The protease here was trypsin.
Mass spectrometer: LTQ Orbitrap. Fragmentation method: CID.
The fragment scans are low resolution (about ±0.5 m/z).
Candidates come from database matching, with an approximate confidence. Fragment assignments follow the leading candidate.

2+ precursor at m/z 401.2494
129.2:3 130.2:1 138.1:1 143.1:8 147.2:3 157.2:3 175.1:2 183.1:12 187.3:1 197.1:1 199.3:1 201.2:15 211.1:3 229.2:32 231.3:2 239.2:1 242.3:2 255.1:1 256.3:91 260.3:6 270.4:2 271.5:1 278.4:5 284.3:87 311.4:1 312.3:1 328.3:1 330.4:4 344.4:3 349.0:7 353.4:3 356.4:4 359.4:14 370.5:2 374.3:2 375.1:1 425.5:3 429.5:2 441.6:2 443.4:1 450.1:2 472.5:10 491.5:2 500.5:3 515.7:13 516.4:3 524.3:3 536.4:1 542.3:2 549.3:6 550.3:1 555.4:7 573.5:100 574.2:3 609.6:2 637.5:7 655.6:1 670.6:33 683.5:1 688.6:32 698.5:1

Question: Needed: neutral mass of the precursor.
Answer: 800.484 Da, obtained as 2 × (m/z − 1.00728).

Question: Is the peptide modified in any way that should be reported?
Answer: Negative.

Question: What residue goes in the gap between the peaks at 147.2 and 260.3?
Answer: The gap amounts to 113.1; the matching residue is leucine or isoleucine (L/I) at residue mass 113.1.

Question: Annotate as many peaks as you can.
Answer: {"573.5": "y5", "688.6": "y6", "229.2": "b2", "201.2": "a2", "359.4": "y3", "472.5": "y4", "555.4": "y5-H2O", "637.5": "b6-H2O", "260.3": "y2", "330.4": "b3", "129.2": "y1-H2O", "524.3": "b5-H2O", "425.5": "b4-H2O", "147.2": "y1", "211.1": "b2-H2O", "542.3": "b5"}

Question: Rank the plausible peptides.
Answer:
1) LDTLVLK: very high